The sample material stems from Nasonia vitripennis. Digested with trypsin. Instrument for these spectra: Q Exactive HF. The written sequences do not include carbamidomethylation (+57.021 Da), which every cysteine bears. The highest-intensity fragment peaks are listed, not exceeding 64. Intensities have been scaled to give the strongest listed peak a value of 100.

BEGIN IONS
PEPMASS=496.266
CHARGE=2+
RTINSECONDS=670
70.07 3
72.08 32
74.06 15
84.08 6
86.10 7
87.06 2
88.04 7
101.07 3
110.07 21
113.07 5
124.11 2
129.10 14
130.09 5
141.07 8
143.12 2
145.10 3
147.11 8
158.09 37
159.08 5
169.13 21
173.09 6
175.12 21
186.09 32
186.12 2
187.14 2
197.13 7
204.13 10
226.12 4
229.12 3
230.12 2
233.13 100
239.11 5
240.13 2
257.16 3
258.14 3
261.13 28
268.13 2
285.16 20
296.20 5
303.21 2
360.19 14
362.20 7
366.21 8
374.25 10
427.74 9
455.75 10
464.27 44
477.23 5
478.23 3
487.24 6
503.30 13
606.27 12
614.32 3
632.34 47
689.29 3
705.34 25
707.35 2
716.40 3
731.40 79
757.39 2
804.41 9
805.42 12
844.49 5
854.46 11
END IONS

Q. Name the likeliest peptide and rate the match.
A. M[+15.9949]IVEEAKR
Est. probability: 99%

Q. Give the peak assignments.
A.
  72.08 imm. V
  84.08 imm. K-NH3
  86.10 imm. L/I
  158.09 y1-NH3
  175.12 y1
  197.13 b2-CH4SO
  229.12 internal VE
  233.13 a2
  261.13 b2
  296.20 b3-CH4SO
  303.21 y2
  360.19 b3
  366.21 y6^2
  374.25 y3
  464.27 parent-CH4SO^2
  503.30 y4
  614.32 y5-H2O
  632.34 y5
  731.40 y6
  844.49 y7
Further peaks fit a co-eluting peptide: NAVVEDSQK, charge 2, m/z 495.25; its peaks: y1 147.11, b2 186.09, b3 285.16, y3 362.20, y4 477.23, y5 606.27, y6 705.34, y7 804.41